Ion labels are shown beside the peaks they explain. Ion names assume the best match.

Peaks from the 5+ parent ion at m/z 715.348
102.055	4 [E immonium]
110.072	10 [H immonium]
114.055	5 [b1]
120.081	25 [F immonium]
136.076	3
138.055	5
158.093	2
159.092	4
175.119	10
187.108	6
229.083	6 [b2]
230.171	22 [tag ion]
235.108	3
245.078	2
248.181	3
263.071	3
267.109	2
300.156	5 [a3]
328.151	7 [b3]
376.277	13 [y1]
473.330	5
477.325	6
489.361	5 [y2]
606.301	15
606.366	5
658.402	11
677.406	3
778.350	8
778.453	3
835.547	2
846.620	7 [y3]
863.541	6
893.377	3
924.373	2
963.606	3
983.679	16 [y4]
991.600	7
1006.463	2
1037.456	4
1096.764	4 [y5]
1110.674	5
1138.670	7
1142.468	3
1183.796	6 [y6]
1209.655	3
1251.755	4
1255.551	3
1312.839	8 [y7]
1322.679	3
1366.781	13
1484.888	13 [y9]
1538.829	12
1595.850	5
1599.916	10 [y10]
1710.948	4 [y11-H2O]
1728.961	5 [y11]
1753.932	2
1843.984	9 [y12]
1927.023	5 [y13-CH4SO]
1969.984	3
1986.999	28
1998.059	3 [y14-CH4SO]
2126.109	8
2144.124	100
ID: (ac)-ADVLDLHEAGGEDFAM(ox)DEDGDESIHK(tmt)LK(tmt) (prob. 0.98)
Mods: acetylation on the N-terminus, oxidation on M16, a TMT 6/10/11-plex tag on K26 and a TMT 6/10/11-plex tag on K28
Chemical formula: C147[13C]8H240N36[15N]2O56S
Explained intensity: 37%
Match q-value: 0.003
Protein's organism: Homo sapiens
Observed mass: 3571.704 Da

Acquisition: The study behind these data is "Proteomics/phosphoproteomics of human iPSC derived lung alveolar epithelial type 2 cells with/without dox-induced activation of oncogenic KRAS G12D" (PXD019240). Organism: Homo sapiens. Experimental condition: strain: iPSC line with NKX2-1 GFP and SFTPC tdTomato reporters; material: iPSC-derived alveolar epithelial type 2 cells; genotype: doxycycline-inducible KRAS G12D in AAVS1; extract: whole proteome; tmt mix: doxycycline vs vehicle. The proteins were cleaved with trypsin. The spectra were recorded on Q Exactive HF-X. Fragment m/z values are singly charged equivalents where a charge could be assigned, and as recorded otherwise.